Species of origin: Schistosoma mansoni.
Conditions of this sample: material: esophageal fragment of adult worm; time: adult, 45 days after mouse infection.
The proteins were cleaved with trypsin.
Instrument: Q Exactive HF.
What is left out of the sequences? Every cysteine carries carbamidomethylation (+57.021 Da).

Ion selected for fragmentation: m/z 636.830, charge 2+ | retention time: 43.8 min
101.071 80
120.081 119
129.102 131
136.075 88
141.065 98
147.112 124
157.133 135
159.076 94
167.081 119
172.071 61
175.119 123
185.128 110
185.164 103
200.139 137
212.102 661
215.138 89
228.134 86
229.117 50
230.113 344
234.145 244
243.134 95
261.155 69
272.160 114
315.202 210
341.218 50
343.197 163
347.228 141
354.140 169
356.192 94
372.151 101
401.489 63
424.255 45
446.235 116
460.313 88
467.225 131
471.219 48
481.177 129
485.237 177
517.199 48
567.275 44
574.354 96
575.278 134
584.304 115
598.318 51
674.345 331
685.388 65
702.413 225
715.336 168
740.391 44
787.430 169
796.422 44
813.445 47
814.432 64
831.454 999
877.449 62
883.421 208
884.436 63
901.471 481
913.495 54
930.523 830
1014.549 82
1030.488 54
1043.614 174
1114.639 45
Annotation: 175.119 y1 +R; 446.235 y4 +GVD; 575.278 y5 +E; 674.345 y6 +V; 787.430 y7 +I; 901.471 y8 +N; 1014.549 y9 +I; 172.071 b2 +GN
Peptide call: GNSINIVEGVDR (secure, 99%)
Chemical formula: C52H89N17O20
Monoisotopic mass: 1271.6470 Da
Matched intensity: 15%
Source protein: Small nuclear ribonucleoprotein G (G4VI89)
Location: 64-75
Species: Schistosoma mansoni
Order not shown by the fragments: G1-N2, G9-D11
Probable co-eluting peptide: ASALVEQNLISK [z=2] - 147.112 y1; 159.076 b2; 230.113 b3; 234.145 y2; 343.197 b4; 347.228 y3; 460.313 y4; 574.354 y5; 702.413 y6; 831.454 y7; 930.523 y8; 1114.639 y10